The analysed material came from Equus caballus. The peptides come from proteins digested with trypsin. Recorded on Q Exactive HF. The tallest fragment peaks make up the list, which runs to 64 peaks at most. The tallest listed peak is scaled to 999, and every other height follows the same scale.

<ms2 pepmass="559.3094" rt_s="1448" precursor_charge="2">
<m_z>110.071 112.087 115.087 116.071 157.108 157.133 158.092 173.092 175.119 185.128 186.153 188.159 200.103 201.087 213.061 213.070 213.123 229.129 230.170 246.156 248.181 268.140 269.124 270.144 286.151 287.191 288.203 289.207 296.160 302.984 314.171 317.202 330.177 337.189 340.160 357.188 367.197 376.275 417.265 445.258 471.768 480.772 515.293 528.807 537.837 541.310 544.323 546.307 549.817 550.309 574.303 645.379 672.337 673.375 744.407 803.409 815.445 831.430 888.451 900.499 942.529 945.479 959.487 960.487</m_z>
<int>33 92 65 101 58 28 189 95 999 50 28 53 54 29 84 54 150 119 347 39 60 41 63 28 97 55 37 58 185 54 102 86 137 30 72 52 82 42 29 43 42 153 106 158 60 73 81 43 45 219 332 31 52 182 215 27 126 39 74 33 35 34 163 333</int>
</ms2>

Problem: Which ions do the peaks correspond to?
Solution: {"175.119": "y1+", "544.323": "y5+", "831.430": "y8+", "287.191": "b1+", "445.258": "b3+", "574.303": "b4+", "673.375": "b5+", "744.407": "b6+", "815.445": "b7+", "157.108": "y1-H2O+", "158.092": "y1-NH3+", "286.151": "y2-NH3+", "357.188": "y3-NH3+", "417.265": "a3+", "546.307": "a4+", "645.379": "a5+", "550.309": "prec-H2O++", "173.092": "AE-CO internal", "200.103": "AQ internal", "201.087": "AE internal", "112.087": "imm. R-NH3", "230.170": "cleaved tag"}

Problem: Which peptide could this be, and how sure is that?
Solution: [+229.1629]-GSAEVAAQR
Match probability: 99%
Other contenders: none found

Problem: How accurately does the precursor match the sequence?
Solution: Theoretical m/z = 559.3118, thus error = -4.3 ppm.

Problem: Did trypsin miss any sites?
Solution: Count: 0.